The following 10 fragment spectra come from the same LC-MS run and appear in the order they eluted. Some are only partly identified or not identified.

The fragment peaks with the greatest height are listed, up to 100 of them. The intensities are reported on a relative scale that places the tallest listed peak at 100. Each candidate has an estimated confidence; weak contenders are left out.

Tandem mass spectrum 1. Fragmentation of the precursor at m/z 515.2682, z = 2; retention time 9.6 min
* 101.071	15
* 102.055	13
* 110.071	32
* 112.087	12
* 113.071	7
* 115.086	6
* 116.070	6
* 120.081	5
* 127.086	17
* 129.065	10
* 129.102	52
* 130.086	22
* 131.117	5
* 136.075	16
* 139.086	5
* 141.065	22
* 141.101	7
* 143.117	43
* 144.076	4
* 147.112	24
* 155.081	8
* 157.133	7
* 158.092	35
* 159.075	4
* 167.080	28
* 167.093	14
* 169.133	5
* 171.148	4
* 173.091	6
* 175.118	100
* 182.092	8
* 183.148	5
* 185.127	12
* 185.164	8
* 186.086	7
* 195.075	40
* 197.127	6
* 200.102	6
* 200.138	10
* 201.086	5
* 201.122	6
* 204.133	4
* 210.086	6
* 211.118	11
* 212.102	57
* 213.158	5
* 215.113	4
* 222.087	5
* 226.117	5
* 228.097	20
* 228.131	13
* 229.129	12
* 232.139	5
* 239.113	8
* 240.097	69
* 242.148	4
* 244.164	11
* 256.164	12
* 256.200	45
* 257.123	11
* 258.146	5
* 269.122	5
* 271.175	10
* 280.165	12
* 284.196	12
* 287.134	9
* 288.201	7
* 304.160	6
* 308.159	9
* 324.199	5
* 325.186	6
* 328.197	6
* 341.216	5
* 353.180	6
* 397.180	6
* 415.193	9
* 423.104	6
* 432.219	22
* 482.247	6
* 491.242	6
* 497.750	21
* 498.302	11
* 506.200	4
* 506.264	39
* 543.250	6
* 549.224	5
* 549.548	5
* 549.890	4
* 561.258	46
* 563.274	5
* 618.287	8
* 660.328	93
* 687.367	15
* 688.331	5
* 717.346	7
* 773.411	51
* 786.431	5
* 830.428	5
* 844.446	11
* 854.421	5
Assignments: 101.071: Imm-Q, 102.055: Imm-E, 112.087: Imm-R-NH3, 158.092: a1, 175.118: y1, 186.086: b1, 229.129: a2, 239.113: b2-H2O, 240.097: b2-NH3, 257.123: b2, 284.196: internal AIV, 287.134: y2-NH3, 304.160: y2, 353.180: b3-NH3, 415.193: y3-NH3, 432.219: y3, 506.264: prec-H2O^2+, 543.250: y4-H2O, 561.258: y4, 660.328: y5, 773.411: y6, 844.446: y7
ID: [Carbamidomethyl]-QAIVEQER
Confidence: likely, 75%
Next best: another sequence or form, long shot, 25%
Neutral mass: 1028.522 Da

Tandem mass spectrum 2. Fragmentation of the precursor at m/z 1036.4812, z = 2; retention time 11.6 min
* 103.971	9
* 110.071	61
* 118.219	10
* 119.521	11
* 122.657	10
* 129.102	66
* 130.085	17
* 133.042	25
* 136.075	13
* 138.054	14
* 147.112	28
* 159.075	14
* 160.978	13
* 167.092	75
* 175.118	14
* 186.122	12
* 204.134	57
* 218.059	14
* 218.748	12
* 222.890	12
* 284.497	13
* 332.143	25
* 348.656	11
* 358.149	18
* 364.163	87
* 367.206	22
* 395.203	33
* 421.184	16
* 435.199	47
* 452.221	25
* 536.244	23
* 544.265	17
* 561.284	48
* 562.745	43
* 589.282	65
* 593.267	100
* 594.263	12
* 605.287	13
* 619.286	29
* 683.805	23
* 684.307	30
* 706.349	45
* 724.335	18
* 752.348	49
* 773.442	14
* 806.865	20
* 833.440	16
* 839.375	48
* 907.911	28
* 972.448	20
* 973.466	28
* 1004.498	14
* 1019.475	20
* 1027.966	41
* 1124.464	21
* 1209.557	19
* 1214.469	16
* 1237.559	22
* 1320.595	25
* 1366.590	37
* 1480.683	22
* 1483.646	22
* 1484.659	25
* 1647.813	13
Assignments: 110.071: Imm-H, 129.102: y1-H2O, 130.085: y1-NH3, 133.042: Imm-C(cam), 136.075: Imm-Y, 147.112: y1, 159.075: b2, 186.122: y2-H2O, 204.134: y2, 218.059: internal C[Carbamidomethyl]G, 332.143: internal HH[Carbamidomethyl], 358.149: internal H[Carbamidomethyl]Y, 364.163: y3, 367.206: a4, 395.203: b4, 435.199: y4, 536.244: y5, 561.284: a5, 562.745: b10^2+, 589.282: b5, 593.267: y6, 619.286: b11^2+, 683.805: b12^2+, 684.307: b12^2+ M+1, 706.349: y7, 752.348: b6, 839.375: b7, 907.911: y16^2+, 1027.966: prec-NH3^2+, 1237.559: b11
ID: TGVHH[Carbamidomethyl]YSGNNIELGTAC[Carbamidomethyl]GK
Confidence: long shot, 35%
Next best: TGVH[Carbamidomethyl]HYSGNNIELGTAC[Carbamidomethyl]GK, long shot, 30%; [Carbamidomethyl]-TGVHHYSGNNIELGTAC[Carbamidomethyl]GK, long shot, 5%; another sequence or form, long shot, 30%
The peaks do not settle the modification site.
Neutral mass: 2070.948 Da

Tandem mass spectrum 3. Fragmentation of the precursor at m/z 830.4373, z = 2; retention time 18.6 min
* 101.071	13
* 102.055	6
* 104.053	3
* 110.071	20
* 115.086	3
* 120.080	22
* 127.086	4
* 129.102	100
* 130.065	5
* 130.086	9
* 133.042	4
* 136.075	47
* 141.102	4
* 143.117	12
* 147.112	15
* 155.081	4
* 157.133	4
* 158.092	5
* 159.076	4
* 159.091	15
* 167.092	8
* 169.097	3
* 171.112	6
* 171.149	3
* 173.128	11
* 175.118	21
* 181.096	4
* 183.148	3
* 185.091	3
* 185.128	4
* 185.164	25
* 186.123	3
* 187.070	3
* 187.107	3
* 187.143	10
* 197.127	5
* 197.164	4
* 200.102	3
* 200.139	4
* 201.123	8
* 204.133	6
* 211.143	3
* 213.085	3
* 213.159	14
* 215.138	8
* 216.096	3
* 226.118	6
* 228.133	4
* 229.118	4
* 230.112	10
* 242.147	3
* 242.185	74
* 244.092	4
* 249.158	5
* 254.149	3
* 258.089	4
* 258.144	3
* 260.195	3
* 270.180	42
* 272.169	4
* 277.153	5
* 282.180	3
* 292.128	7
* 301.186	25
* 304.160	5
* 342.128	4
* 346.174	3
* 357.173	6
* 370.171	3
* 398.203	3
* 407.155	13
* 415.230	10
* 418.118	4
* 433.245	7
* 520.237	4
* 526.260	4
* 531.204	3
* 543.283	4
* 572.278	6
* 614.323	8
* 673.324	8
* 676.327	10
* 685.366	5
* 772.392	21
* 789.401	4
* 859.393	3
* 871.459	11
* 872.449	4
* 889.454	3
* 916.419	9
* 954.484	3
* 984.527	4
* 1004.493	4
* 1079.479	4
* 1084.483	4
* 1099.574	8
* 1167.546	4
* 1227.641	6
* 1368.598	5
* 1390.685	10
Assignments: 101.071: Imm-Q, 127.086: internal PG-CO, 129.102: a1, 130.086: y1-NH3, 136.075: Imm-Y, 147.112: y1, 155.081: internal PG, 159.076: internal SA, 185.164: internal LV-CO, 186.123: y2-H2O, 187.107: y2-NH3, 200.102: internal AQ, 201.123: internal DL-CO, 204.133: y2, 213.159: internal LV, 216.096: internal QD-CO, 229.118: internal DL, 230.112: internal SAA, 242.185: a2, 244.092: internal QD, 249.158: internal LY-CO, 258.144: internal VSA, 270.180: b2, 277.153: internal LY, 292.128: internal YQ, 301.186: y3, 357.173: internal QDL, 398.203: y4-NH3, 407.155: internal YQD, 415.230: y4, 433.245: b3, 520.237: internal LYQD, 526.260: y5-NH3, 543.283: y5, 614.323: y6, 676.327: b5, 685.366: y7, 772.392: y8, 789.401: b6, 871.459: y9, 1099.574: y11, 1227.641: y12, 1390.685: y13
ID: [Carbamidomethyl]-VLYQDLVSAAQNPGK
Confidence: likely, 70%
Next best: another sequence or form, long shot, 30%
Neutral mass: 1658.860 Da

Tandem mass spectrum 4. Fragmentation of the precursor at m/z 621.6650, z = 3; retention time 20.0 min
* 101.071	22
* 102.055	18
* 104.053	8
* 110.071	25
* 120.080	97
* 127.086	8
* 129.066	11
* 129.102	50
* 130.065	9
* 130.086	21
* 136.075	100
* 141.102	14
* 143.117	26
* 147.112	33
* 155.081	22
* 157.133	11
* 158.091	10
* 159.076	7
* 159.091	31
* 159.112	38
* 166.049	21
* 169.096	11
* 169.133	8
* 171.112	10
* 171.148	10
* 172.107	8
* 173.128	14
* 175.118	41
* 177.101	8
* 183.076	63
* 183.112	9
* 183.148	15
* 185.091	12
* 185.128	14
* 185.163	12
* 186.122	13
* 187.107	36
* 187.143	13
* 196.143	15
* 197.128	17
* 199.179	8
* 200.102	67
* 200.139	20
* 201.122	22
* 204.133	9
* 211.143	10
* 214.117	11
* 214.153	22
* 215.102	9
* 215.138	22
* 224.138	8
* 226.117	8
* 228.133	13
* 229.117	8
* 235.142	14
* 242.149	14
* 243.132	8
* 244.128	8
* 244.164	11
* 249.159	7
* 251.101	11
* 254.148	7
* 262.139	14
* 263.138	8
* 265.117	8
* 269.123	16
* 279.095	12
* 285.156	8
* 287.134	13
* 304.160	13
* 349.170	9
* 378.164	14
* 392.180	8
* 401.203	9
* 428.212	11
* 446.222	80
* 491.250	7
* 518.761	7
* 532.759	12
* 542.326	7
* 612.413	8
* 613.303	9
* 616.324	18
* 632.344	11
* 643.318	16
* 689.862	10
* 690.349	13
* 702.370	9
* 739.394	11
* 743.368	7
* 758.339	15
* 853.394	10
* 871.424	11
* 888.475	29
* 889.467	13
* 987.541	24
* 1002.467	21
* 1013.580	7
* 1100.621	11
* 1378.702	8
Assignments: 101.071: Imm-Q, 129.102: y1-H2O, 130.086: y1-NH3, 136.075: Imm-Y, 147.112: y1, 172.107: a2, 183.076: b2-NH3, 200.102: b2, 215.102: y4-NH3^2+, 244.128: y2-H2O, 262.139: y2, 269.123: b3-H2O, 287.134: b3, 349.170: y3, 378.164: internal VDY, 392.180: internal DYL, 401.203: internal SVVD, 428.212: y4-H2O, 446.222: y4, 491.250: internal VDYL, 616.324: y6, 632.344: y11^2+, 689.862: y12^2+, 739.394: y13^2+, 888.475: y8, 987.541: y9, 1100.621: y10, 1378.702: y12
ID: AQSVVDYLVSK[Carbamidomethyl]GIPSDK
Confidence: likely, 75%
Next best: another sequence or form, long shot, 25%
Neutral mass: 1861.973 Da

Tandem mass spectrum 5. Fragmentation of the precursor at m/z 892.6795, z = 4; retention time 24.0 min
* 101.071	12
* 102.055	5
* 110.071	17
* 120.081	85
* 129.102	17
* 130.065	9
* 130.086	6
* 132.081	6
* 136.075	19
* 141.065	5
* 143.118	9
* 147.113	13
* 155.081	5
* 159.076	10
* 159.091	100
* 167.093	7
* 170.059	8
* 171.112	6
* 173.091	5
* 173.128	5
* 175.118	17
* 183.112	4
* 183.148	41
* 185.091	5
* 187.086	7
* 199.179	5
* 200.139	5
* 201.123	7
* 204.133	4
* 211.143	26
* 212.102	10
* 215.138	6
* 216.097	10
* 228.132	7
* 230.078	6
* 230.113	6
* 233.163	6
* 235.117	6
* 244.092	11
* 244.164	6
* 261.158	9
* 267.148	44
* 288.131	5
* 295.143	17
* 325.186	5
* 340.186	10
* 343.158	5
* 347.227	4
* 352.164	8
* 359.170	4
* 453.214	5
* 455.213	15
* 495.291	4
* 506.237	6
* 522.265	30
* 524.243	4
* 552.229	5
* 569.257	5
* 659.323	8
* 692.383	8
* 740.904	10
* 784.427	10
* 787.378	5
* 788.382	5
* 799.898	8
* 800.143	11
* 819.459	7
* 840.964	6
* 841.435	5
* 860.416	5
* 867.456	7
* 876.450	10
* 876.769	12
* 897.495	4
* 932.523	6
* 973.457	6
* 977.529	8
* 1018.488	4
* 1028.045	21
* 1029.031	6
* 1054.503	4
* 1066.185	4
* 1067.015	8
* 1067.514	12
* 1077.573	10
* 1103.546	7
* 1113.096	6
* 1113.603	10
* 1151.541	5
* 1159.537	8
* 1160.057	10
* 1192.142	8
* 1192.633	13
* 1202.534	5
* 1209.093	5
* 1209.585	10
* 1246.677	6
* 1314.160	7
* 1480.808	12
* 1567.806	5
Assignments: 101.071: Imm-Q, 102.055: Imm-E, 110.071: Imm-H, 136.075: Imm-Y, 159.076: a2, 159.091: Imm-W, 175.118: y1, 325.186: internal NPL, 340.186: internal PLE, 455.213: internal PLED, 495.291: internal PLVNA, 522.265: y4, 569.257: internal PLEDN, 659.323: y5, 787.378: y6, 876.450: y22^3+, 973.457: y7, 1018.488: y16^2+, 1067.015: y17^2+, 1067.514: y17^2+ M+1, 1151.541: b10, 1159.537: y19^2+, 1202.534: y9, 1209.093: y20^2+, 1209.585: y20^2+ M+1, 1314.160: y22^2+
ID: GEWPLEDNPLVNAPH[Carbamidomethyl]VQAELVNDWQHPYSR
Confidence: long shot, 30%
Next best: another sequence or form, likely, 70%
Neutral mass: 3566.689 Da

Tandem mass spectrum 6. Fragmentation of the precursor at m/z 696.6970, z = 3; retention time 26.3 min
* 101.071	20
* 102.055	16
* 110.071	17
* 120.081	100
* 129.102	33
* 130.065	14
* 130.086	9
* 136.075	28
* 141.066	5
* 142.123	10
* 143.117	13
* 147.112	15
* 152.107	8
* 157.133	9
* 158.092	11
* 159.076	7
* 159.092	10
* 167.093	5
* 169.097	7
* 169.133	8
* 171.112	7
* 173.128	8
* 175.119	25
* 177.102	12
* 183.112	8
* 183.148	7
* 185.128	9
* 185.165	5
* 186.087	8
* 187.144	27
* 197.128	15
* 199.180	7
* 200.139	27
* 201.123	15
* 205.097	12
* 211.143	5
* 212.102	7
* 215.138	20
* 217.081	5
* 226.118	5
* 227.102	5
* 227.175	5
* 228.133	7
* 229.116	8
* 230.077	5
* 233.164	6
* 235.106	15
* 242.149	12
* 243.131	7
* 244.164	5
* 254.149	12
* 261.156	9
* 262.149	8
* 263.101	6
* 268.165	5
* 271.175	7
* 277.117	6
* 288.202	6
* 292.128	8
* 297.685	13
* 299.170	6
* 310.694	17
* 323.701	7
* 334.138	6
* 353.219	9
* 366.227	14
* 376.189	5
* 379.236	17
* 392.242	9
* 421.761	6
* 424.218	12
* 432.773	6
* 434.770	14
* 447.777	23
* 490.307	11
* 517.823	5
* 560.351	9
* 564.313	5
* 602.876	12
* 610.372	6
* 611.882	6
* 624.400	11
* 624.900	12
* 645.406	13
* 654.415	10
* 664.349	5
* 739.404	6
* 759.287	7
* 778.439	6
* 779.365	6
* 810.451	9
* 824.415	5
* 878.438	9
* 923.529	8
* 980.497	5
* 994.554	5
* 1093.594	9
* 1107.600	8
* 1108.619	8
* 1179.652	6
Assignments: 102.055: Imm-E, 110.071: Imm-H, 120.081: Imm-F, 129.102: y1-H2O, 130.086: y1-NH3, 147.112: y1, 152.107: y3^2+, 187.144: a2, 197.128: b2-H2O, 215.138: b2, 244.164: a3, 254.149: b3-H2O, 299.170: internal NAL, 334.138: internal GFE, 376.189: internal FEV, 610.372: y5, 739.404: y6, 810.451: y7, 923.529: y8, 994.554: y9, 1108.619: y10, 1179.652: y11
ID: LTGFEVDFANALAEH[Carbamidomethyl]LGVK
Confidence: likely, 70%
Next best: another sequence or form, long shot, 30%
Neutral mass: 2087.069 Da

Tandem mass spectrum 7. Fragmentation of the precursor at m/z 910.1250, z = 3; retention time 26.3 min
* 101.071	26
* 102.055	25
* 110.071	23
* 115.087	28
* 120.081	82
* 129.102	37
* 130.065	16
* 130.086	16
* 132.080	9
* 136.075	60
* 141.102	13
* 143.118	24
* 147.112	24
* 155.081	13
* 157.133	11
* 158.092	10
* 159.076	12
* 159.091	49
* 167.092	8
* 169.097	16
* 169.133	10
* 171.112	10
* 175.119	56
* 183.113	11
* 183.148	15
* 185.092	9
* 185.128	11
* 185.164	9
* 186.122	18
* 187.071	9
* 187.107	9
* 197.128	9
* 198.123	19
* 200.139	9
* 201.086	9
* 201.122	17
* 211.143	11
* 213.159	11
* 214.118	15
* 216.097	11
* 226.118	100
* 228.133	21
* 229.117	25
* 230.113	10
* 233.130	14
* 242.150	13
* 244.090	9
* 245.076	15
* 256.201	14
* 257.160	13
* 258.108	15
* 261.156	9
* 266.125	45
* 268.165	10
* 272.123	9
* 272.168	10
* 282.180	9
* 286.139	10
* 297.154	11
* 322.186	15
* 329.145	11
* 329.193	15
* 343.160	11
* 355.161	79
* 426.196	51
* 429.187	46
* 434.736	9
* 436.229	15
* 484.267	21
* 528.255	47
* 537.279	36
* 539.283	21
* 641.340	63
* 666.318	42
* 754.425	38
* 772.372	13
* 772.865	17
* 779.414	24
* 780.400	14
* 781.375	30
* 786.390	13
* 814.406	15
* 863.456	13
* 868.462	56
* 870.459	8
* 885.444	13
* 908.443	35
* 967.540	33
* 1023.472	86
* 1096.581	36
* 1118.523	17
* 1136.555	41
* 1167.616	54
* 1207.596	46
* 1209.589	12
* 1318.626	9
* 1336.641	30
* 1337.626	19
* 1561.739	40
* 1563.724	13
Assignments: 101.071: a1, 102.055: Imm-E, 110.071: Imm-H, 120.081: Imm-F, 136.075: Imm-Y, 141.102: internal AP-CO, 157.133: internal AI-CO, 158.092: y1-NH3, 169.097: internal AP, 175.119: y1, 185.128: internal AI, 185.164: internal VL-CO, 186.122: internal NV-CO, 198.123: internal PQ-CO, 200.139: internal LN-CO, 201.086: internal EA, 201.122: internal VE-CO, 213.159: internal VL, 214.118: internal NV, 216.097: internal TN, 226.118: internal PQ, 228.133: internal LN, 229.117: internal VE, 230.113: internal QE-CO, 245.076: internal DE, 258.108: internal QE, 266.125: b2, 297.154: internal APQ, 322.186: y2, 329.145: internal QEA, 343.160: internal NVE, 355.161: internal PQE, 426.196: internal EAPQ, 429.187: b3, 434.736: b7^2+, 436.229: y3, 484.267: b8^2+, 528.255: b4, 537.279: y4, 539.283: internal PQEAI, 641.340: b5, 666.318: y5, 754.425: b6, 772.372: y13-H2O^2+, 772.865: y13-NH3^2+, 779.414: y6, 781.375: y13^2+, 868.462: b7, 908.443: y7, 967.540: b8, 1023.472: y8, 1096.581: b9, 1136.555: y9, 1167.616: b10, 1207.596: y10, 1318.626: y11-H2O, 1336.641: y11, 1561.739: y13
ID: [Carbamidomethyl]-AHYVLLNVEAPQEAIDELETNFR
Confidence: toss-up, 60%
Next best: AH[Carbamidomethyl]YVLLNVEAPQEAIDELETNFR, long shot, 10%; another sequence or form, long shot, 30%
The peaks do not settle the modification site.
Neutral mass: 2727.353 Da

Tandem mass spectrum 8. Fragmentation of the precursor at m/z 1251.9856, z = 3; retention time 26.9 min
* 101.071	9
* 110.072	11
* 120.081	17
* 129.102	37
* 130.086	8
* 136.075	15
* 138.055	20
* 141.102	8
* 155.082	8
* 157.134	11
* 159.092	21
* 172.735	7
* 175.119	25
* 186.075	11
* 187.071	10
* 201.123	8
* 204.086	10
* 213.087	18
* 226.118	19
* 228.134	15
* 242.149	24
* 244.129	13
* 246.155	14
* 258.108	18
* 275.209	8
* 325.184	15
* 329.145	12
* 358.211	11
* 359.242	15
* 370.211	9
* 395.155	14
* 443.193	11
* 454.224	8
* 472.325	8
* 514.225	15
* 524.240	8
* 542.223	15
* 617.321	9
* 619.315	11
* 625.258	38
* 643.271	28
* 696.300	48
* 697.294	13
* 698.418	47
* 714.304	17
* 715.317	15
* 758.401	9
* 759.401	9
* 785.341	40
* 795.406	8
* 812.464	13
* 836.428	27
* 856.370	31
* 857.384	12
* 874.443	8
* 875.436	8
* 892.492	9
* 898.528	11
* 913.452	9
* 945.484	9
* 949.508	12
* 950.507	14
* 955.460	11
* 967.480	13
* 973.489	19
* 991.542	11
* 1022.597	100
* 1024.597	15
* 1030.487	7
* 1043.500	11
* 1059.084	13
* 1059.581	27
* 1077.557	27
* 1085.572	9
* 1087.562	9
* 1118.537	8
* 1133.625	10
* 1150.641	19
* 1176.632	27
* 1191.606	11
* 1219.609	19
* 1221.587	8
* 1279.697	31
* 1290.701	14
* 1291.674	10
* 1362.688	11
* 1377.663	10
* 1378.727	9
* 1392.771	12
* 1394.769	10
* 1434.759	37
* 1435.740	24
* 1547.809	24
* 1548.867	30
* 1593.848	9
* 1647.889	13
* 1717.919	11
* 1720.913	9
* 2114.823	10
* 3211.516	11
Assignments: 101.071: Imm-Q, 110.072: Imm-H, 157.134: a2, 159.092: Imm-W, 175.119: y1, 246.155: y2, 325.184: internal PLN, 329.145: internal EAQ, 359.242: y3, 472.325: y4, 524.240: b5, 617.321: b12^2+, 619.315: b6-H2O, 698.418: y6, 812.464: y7, 836.428: b8, 874.443: b17^2+, 949.508: b9, 950.507: b9 M+1, 967.480: b18^2+, 1022.597: y9, 1077.557: b10, 1087.562: y19-NH3^2+, 1133.625: y10-NH3, 1150.641: y10, 1176.632: b11, 1279.697: y11, 1362.688: b13, 1392.771: y12, 1720.913: y15
ID: AIDHSLAQLQVGEEAQGWVQEAIEQPLNPELIAR with an M+1 precursor
Confidence: very likely, 90%
Share of listed intensity explained: 34% | Neutral mass: 3752.935 Da (M+1 peak)

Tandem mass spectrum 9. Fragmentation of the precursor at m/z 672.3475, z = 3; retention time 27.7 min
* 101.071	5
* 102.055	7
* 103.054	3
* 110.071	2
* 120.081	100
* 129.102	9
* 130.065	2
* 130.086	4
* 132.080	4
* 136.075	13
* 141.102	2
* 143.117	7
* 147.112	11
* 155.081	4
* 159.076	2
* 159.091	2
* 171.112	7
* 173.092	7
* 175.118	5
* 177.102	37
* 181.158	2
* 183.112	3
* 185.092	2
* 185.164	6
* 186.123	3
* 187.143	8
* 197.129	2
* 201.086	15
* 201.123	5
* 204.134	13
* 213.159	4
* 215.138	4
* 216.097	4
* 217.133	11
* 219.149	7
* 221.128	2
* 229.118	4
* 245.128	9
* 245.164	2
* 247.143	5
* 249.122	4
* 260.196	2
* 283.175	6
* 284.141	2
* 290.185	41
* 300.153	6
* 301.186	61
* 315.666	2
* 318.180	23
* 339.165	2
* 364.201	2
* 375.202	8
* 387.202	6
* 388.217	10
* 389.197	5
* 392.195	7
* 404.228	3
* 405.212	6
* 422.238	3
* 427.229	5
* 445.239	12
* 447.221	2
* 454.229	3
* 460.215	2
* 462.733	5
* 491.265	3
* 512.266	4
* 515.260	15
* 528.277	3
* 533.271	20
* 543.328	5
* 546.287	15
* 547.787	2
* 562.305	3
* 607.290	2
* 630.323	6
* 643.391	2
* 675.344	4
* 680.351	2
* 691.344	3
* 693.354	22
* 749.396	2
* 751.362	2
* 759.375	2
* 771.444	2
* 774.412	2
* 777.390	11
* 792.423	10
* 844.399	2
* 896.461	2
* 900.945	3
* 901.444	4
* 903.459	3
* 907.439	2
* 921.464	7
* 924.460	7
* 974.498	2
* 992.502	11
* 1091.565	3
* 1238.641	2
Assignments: 101.071: Imm-Q, 102.055: Imm-E, 120.081: Imm-F, 129.102: y1-H2O, 130.086: y1-NH3, 143.117: internal VA-CO, 147.112: y1, 155.081: internal PG, 159.076: internal TG, 171.112: internal VA, 173.092: internal AE-CO, 177.102: a1, 183.112: internal LS-H2O, 185.092: internal SP, 186.123: y2-H2O, 201.086: internal AE, 201.123: internal LS, 204.134: y2, 216.097: internal SQ, 217.133: internal PF-CO, 219.149: internal FV-CO, 221.128: internal FT-CO, 229.118: internal EV, 245.128: internal PF, 247.143: internal FV, 249.122: internal FT, 283.175: y3-H2O, 290.185: a2, 300.153: internal VAE, 301.186: y3, 318.180: b2, 387.202: b3-H2O, 388.217: y4, 392.195: internal PFF, 405.212: b3, 427.229: y5-H2O, 445.239: y5, 447.221: internal FVAE, 460.215: internal SQPF, 491.265: internal PFFV, 515.260: b4-H2O, 528.277: y6-H2O, 533.271: b4, 546.287: y6, 562.305: internal PFFVA, 630.323: b5, 675.344: y7-H2O, 691.344: internal PFFVAE, 693.354: y7, 749.396: a6, 759.375: b6-H2O, 774.412: y8-H2O, 777.390: b6, 792.423: y8, 896.461: a7, 903.459: y9-H2O, 907.439: b7-NH3, 921.464: y9, 924.460: b7, 974.498: y10-H2O, 992.502: y10, 1091.565: y11, 1238.641: y12
ID: [Carbamidomethyl]-FLSQPFFVAEVFTGSPGK
Confidence: likely, 65%
Next best: another sequence or form, long shot, 35%
Neutral mass: 2014.021 Da

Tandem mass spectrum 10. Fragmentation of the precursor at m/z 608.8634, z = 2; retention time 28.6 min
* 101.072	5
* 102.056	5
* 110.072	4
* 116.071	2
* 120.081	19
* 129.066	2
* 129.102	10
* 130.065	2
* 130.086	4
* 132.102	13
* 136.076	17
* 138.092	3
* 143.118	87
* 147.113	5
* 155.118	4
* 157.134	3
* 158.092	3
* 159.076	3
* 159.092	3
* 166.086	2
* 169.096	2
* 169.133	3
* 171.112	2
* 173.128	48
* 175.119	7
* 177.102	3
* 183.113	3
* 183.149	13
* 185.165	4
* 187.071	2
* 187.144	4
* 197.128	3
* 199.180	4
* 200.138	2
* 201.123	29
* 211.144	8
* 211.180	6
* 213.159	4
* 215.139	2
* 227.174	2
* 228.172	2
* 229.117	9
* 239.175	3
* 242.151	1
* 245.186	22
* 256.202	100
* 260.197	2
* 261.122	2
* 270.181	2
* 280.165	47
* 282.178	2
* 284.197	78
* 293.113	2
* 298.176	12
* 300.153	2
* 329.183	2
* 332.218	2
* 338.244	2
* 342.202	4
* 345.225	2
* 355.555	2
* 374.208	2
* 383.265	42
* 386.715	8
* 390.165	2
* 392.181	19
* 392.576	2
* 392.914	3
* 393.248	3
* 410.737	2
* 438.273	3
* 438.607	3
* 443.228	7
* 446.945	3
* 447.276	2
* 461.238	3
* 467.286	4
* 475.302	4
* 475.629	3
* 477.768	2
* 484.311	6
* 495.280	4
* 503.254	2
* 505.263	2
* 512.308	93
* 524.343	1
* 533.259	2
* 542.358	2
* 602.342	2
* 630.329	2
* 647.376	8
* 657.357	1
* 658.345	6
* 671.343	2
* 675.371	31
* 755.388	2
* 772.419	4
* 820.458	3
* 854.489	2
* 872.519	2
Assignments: 102.056: Imm-E, 132.102: y1, 136.076: Imm-Y, 143.118: a1, 171.112: b1, 173.128: internal LS-CO, 183.113: internal LS-H2O, 183.149: internal PL-CO, 185.165: internal IV-CO, 201.123: internal LS, 211.144: internal PL, 213.159: internal IV, 227.174: y2-H2O, 229.117: internal VE, 245.186: y2, 256.202: a2, 261.122: internal YP, 280.165: internal PLS-H2O, 284.197: b2, 293.113: internal EY, 298.176: internal PLS, 332.218: y3, 342.202: internal IVE, 374.208: internal YPL, 383.265: b3, 390.165: internal EYP, 392.181: internal VEY, 461.238: internal YPLS, 484.311: a4, 505.263: internal IVEY, 512.308: b4, 524.343: y5-H2O, 542.358: y5, 647.376: a5, 657.357: b5-H2O, 675.371: b5, 772.419: b6
ID: [Carbamidomethyl]-LIVEYPLSIL
Confidence: very likely, 90%
Share of listed intensity explained: 78% | Neutral mass: 1215.712 Da

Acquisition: The protein sample was treated with trypsin for digestion. Acquisition: HCD on Q Exactive HF.